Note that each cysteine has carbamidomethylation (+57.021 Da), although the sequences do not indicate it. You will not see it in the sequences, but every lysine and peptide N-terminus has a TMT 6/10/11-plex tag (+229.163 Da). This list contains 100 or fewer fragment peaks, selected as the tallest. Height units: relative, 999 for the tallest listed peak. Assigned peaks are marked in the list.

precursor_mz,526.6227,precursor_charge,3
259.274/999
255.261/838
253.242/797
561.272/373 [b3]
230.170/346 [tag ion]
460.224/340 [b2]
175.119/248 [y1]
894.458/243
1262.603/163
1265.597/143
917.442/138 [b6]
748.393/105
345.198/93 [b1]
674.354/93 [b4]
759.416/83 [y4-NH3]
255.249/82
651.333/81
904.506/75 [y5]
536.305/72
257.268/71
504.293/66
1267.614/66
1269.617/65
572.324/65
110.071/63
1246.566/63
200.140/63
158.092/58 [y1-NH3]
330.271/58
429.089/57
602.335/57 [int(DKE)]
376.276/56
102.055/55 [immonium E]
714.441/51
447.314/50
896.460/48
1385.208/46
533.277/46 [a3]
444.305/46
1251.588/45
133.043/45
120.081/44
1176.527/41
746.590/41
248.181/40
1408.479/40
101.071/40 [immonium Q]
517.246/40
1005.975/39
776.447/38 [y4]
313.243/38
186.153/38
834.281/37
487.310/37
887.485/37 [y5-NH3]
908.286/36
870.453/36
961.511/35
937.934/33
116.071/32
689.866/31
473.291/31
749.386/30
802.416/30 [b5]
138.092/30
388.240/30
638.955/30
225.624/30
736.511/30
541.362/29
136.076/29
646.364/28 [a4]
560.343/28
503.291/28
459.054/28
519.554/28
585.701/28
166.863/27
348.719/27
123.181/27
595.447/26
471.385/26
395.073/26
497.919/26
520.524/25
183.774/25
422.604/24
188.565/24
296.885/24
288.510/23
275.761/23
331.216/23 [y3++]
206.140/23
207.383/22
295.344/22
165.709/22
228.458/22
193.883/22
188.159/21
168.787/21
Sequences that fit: {"DDTIQDKER": "99%"}
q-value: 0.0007

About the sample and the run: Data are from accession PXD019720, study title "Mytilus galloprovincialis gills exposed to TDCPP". Species: Mytilus galloprovincialis. The sample: run type: fraction series; material: gills; mixed conditions: control, solvent control (acetone) and TDCPP 10 µg/L at 7 and 28 days; extract: high pH reversed-phase peptide fraction; fraction: fraction 1. The peptides result from digestion with trypsin. Data acquired on LTQ Orbitrap Elite.